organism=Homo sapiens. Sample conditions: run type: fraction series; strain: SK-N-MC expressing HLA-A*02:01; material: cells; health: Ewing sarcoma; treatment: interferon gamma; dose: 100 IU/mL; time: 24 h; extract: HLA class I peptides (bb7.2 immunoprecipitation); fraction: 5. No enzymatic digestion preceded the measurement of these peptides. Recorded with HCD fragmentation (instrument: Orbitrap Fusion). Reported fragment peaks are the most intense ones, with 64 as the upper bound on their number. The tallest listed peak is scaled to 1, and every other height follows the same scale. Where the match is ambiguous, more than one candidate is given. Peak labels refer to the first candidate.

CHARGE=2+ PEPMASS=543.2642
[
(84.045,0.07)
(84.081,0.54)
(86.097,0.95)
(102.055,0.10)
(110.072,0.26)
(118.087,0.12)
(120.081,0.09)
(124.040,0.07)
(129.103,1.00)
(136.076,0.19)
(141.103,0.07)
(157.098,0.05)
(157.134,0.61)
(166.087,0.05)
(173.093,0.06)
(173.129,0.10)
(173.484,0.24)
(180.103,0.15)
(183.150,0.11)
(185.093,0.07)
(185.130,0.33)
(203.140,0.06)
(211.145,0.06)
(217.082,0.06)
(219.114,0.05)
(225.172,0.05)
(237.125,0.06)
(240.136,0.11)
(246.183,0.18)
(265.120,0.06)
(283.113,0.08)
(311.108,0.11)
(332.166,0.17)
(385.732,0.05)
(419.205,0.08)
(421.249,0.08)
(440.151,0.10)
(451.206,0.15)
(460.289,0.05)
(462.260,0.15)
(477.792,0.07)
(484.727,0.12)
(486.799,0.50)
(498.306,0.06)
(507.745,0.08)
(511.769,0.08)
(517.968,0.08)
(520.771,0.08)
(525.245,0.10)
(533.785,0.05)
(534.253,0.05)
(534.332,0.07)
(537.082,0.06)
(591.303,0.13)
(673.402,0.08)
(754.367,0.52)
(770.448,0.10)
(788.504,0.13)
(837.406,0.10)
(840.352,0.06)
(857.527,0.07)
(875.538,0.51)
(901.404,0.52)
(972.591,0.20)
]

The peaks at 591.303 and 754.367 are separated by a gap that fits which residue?
The distance between the peaks is 163.064, which fits the residue mass of tyrosine (Y), 163.063.

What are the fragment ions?
118.087 y1 | 246.183 y2 | 462.260 y4 | 591.303 y5 | 754.367 y6 | 901.404 y7 | 451.206 y7 2+ | 507.745 y8 2+ | 185.130 b2 | 332.166 b3 | 840.352 b7 | 484.727 b8 2+ | 837.406 y7-CH4SO | 419.205 y7-CH4SO 2+ | 157.134 a2 | 217.082 internal ES | 283.113 internal M(ox)Y-CO | 311.108 internal M(ox)Y | 440.151 internal M(ox)YE | 84.045 imm(E-H2O) | 84.081 imm(K-NH3) | 86.097 imm(L/I) | 102.055 imm(E) | 136.076 imm(Y)

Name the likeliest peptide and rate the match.
ALM(ox)YESEKV
ID confidence: 99%

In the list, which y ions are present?
y1, y2, y4, y5, y6, y7 and y8.

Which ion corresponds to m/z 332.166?
The annotation at m/z 332.166 is b3, which stands for the first 3 residues (ALM), charge 1+.

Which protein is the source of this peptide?
Synaptosomal-associated protein 29 (SNAP29, O95721), residues 65 to 73.